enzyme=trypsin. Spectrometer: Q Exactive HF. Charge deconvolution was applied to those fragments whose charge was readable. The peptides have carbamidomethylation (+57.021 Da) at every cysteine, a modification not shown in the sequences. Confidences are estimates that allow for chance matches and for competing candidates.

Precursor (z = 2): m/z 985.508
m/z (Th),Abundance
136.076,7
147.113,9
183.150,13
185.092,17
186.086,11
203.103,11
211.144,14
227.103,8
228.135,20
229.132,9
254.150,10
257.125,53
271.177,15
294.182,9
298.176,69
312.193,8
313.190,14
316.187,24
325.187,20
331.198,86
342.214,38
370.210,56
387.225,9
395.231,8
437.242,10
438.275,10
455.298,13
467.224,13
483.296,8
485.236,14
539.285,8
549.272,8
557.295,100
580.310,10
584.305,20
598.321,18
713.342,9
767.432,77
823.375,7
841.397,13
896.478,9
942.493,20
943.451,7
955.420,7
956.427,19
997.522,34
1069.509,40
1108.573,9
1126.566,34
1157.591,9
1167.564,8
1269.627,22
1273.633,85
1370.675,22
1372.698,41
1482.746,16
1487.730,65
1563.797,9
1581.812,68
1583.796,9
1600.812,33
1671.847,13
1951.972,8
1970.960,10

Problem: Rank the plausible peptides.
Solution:
- IGGAALDVFETEPLPEPSK (confidence 0.99)

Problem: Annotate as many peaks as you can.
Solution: 147.11 y1; 331.20 y3; 557.30 y5; 767.43 y7; 896.48 y8; 997.52 y9; 1126.57 y10; 1273.63 y11; 1372.70 y12; 1487.73 y13; 1600.81 y14; 1671.85 y15; 228.14 b3; 370.21 b5; 483.30 b6; 598.32 b7; 313.19 y3-H2O; 539.29 y5-H2O; 1583.80 y14-NH3; 580.31 b7-H2O; 342.21 a5; 455.30 a6; 183.15 PL-CO internal; 185.09 PS internal; 186.09 GGA internal; 211.14 PL internal; 227.10 EP internal; 257.13 GGAA internal; 437.24 EPLP internal

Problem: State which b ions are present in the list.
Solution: b3, b5, b6 and b7.

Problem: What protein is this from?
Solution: D-isomer specific 2-hydroxyacid dehydrogenase NAD-binding domain-containing protein (SMACR_09303, A0A8S8ZUD4), residues 282 to 300.